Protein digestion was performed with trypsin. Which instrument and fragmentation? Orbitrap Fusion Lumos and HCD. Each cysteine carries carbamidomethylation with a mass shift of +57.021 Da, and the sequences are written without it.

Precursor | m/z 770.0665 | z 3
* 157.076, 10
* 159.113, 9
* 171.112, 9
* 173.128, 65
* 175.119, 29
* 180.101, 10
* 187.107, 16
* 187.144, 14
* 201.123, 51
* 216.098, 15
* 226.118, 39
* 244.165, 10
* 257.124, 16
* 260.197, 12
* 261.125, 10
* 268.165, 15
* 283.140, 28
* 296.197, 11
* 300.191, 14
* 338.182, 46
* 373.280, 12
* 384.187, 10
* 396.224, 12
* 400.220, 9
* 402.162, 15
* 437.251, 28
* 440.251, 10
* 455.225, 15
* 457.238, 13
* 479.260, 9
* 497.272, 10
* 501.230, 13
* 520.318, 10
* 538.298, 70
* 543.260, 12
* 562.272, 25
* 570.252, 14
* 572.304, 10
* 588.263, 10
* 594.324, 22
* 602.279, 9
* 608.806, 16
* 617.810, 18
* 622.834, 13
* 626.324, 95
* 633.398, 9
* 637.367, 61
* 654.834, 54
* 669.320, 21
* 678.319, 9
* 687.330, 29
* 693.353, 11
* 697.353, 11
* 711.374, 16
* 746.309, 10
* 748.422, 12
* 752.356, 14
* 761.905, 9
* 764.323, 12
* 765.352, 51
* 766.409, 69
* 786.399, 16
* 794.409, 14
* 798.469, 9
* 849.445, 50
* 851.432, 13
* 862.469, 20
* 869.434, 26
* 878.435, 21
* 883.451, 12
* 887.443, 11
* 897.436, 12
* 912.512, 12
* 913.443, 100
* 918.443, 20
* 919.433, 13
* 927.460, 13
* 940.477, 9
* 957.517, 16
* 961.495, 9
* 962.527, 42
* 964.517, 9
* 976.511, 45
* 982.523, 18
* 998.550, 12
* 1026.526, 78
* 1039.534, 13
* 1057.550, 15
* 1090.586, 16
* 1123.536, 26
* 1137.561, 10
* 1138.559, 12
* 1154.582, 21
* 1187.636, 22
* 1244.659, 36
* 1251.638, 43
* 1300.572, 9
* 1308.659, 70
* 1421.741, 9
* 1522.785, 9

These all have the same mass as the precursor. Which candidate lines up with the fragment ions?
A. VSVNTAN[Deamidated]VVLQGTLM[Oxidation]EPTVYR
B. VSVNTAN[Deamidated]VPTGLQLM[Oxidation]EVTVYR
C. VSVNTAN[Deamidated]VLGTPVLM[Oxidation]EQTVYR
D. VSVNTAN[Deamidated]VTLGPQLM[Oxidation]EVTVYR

VSVNTAN[Deamidated]VTLGPQLM[Oxidation]EVTVYR, option D.

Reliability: fairly high
Peak assignments:
175.119	y1
338.182	y2
437.251	y3
538.298	y4
637.367	y5
766.409	y6
913.443	y7
1026.526	y8
1154.582	y9
1251.638	y10
626.324	y10++
1308.659	y11
654.834	y11++
1421.741	y12
711.374	y12++
1522.785	y13
761.905	y13++
187.107	b2
400.220	b4
572.304	b6
687.330	b7
786.399	b8
887.443	b9
1057.550	b11
849.445	y7-CH4SO
962.527	y8-CH4SO
1090.586	y9-CH4SO
1187.636	y10-CH4SO
594.324	y10-CH4SO++
617.810	y10-NH3++
1244.659	y11-CH4SO
622.834	y11-CH4SO++
268.165	b3-H2O
669.320	b7-H2O
869.434	b9-H2O
982.523	b10-H2O
1039.534	b11-H2O
159.113	a2
171.112	int. LG
173.128	int. VT-CO
201.123	int. VT
216.098	int. NT
226.118	int. PQ
261.125	int. LM[Oxidation]
283.140	int. GPQ
300.191	int. VTV
396.224	int. LGPQ
402.162	int. NTAN[Deamidated]